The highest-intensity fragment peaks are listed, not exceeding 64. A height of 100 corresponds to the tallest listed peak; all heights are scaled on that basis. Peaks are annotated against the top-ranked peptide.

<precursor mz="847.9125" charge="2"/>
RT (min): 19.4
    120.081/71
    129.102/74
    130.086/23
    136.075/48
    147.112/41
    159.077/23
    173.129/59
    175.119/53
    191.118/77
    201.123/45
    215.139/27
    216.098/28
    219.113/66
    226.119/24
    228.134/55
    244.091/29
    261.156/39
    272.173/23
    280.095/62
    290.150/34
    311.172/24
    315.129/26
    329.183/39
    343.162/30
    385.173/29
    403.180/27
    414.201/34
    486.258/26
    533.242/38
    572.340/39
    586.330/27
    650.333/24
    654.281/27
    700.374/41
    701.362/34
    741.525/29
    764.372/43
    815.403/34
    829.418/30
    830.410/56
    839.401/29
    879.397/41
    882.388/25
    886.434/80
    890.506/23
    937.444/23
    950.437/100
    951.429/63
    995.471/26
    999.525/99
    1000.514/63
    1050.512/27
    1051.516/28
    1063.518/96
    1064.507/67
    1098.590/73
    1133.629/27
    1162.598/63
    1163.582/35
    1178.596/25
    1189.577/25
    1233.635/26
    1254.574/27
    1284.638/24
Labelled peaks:
175.119,y1
650.333,y6
764.372,y7
879.397,y8
950.437,y9
1063.518,y10
1162.598,y11
1233.635,y12
219.113,b2
290.150,b3
533.242,b6
586.330,y6-CH4SO
700.374,y7-CH4SO
815.403,y8-CH4SO
886.434,y9-CH4SO
999.525,y10-CH4SO
1098.590,y11-CH4SO
191.118,a2
839.401,precursor-NH3++
244.091,internal AGD
315.129,internal AGDA
343.162,internal GDAV
414.201,internal IADN
120.081,imm. F
Peptide call: AFAGDAVIADNAAVM[Oxidation]SR (near certain)
Mods: oxidation on M15
Error: +0.6 ppm
Intensity explained: 46%
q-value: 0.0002
Protein's organism: Vibrio cholerae
Order not shown by the fragments: A1-F2, G4-D5, A12-S16

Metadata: Sample organism: Vibrio cholerae O1 biovar El Tor str. N16961. For digestion, trypsin was used. Data acquired on Orbitrap Fusion Lumos.